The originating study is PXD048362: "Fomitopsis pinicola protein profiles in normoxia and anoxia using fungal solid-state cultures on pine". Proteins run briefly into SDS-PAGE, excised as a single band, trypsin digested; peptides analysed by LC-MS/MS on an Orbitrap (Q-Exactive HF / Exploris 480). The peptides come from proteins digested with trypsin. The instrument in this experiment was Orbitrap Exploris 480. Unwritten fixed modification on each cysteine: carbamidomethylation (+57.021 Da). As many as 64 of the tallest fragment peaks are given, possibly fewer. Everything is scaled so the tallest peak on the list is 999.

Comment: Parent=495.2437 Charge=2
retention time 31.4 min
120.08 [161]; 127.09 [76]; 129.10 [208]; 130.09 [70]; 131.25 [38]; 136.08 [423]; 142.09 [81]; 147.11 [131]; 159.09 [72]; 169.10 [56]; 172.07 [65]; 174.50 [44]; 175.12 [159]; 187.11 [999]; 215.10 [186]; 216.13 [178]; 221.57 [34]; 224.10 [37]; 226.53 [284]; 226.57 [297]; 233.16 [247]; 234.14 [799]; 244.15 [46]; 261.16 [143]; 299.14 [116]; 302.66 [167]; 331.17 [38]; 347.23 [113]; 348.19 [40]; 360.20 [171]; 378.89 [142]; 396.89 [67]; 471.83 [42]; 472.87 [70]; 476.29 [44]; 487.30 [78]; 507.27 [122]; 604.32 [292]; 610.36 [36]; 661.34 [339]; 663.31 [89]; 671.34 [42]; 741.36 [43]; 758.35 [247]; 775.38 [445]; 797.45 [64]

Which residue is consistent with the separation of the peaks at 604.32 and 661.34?
The step is 57.02; glycine (G) has residue mass 57.02 and matches it.

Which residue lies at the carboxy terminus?
Residue: arginine (R).

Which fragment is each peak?
a2 187.11
y7 775.38
y6 661.34
y5 604.32
y7-NH3 758.35
b2 215.10
y3 360.20
y5^2+ 302.66
immonium F 120.08
y1 175.12
y4 507.27
internal NG 172.07
y6^2+ 331.17

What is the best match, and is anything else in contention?
DVNGPFGQR (confidence 99%)

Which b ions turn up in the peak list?
b2.

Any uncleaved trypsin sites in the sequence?
No, none.